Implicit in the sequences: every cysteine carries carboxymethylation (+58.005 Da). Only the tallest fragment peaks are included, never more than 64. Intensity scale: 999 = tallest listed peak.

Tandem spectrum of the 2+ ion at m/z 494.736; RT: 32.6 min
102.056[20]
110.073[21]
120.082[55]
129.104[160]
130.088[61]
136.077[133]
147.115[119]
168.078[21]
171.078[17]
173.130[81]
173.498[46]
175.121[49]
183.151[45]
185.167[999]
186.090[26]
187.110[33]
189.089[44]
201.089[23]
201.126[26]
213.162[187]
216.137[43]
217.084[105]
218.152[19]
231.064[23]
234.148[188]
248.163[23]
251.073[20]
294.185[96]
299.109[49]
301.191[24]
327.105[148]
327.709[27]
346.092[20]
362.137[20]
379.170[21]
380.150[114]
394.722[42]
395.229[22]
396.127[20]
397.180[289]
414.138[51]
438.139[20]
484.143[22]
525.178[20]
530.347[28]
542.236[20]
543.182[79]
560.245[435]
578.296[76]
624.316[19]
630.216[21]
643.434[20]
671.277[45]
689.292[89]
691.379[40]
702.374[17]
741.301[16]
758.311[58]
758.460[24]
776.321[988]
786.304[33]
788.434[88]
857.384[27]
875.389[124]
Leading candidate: LVSEYM[Dioxidation]SK, strong
Calculated monoisotopic mass: 987.4583 Da; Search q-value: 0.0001; Neutral mass: 987.457 Da; Stretches of unproven order: none
Fragment annotation:
102.056,E immonium
129.104,y1-H2O
130.088,y1-NH3
136.077,Y immonium
147.115,y1
185.167,a2
187.110,int VS
189.089,int SE-CO
213.162,b2
216.137,y2-H2O
217.084,int SE
234.148,y2
251.073,int M[Dioxidation]S
299.109,int YM[Dioxidation]-CO
327.105,int YM[Dioxidation]
379.170,y3-H2O
380.150,y3-NH3
396.127,int YM[Dioxidation]S-H2O
397.180,y3
414.138,int YM[Dioxidation]S
542.236,y4-H2O
543.182,int SEYM[Dioxidation]
560.245,y4
671.277,y5-H2O
689.292,y5
758.311,y6-H2O
776.321,y6
857.384,y7-H2O
875.389,y7

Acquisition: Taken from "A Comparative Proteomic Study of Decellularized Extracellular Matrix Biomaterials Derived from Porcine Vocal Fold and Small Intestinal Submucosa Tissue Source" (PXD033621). In terms of species, the sample is from Sus scrofa. Sample details: material: small intestinal submucosa; treatment: decellularized (commercial). Proteins were subjected to digestion with trypsin. Source instrument: Orbitrap Fusion.